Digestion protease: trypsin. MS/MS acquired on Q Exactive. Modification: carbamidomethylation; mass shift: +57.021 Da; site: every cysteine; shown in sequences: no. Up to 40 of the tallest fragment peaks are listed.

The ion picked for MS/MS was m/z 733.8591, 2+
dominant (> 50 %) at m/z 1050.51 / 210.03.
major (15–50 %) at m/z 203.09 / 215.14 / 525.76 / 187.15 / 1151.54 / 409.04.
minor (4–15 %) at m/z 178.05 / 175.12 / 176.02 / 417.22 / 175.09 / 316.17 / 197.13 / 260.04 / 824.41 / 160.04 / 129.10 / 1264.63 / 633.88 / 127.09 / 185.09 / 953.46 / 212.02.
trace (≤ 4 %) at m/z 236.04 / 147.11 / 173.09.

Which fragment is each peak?
y1 (175.12); y6 (824.41); y7 (953.46); y8 (1050.51); y8²⁺ (525.76); y10 (1264.63); b2 (203.09); b3 (316.17); b4 (417.22); a2 (175.09); int LT-CO (187.15); int LT-H2O (197.13); int LT (215.14)

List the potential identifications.
AMLTPEQYQVMR (confidence 0.99)

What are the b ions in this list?
b2, b3 and b4.